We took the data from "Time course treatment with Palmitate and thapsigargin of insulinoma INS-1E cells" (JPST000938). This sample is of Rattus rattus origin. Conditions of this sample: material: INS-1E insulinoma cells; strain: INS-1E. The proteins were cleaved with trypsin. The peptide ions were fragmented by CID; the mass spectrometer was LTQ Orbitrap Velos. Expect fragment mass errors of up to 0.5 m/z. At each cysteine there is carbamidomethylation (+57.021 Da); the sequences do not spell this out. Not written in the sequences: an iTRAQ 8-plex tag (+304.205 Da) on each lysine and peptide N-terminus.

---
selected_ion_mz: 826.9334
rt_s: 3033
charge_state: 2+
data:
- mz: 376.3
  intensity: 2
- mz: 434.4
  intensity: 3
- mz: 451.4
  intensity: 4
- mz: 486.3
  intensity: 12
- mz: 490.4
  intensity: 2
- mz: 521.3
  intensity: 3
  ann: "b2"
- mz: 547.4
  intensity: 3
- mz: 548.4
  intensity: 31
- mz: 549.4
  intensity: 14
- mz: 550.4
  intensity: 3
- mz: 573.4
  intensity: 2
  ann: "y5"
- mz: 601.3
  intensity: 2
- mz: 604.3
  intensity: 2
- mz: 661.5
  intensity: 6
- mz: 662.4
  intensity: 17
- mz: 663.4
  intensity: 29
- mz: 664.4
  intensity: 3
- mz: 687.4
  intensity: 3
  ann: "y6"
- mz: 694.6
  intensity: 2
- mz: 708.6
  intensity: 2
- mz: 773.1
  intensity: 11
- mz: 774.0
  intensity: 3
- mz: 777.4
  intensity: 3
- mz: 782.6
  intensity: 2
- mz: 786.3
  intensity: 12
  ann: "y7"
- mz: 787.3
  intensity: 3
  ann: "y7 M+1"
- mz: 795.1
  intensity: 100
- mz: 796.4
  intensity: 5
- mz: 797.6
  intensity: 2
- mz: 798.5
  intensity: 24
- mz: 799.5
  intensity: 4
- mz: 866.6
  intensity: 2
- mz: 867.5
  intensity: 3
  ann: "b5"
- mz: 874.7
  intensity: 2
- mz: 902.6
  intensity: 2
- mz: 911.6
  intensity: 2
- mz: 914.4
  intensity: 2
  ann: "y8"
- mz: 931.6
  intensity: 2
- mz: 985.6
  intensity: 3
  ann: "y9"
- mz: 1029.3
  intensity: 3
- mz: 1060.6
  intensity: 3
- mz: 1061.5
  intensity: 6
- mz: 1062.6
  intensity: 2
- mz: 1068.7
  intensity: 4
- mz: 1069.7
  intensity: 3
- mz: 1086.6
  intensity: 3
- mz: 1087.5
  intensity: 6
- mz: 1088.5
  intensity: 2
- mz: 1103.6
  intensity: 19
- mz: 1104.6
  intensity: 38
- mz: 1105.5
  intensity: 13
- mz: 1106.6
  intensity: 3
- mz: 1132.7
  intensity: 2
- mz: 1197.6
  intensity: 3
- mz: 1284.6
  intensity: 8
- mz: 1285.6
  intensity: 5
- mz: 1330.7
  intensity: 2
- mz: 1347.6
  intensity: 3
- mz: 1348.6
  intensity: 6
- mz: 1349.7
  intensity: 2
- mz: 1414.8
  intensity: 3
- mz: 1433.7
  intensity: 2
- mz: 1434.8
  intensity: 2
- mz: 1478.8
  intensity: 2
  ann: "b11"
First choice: SEM[+15.9949]AQVNLLGDR
Probability correct: 0.90
Other candidates: none found
Precursor error: +1.0 ppm | Cleavages seen: 7 of 11 | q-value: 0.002 | Protein: Peptide-N(4)-(N-acetyl-beta-glucosaminyl)asparagine amidase (Ngly1, Q5XI55)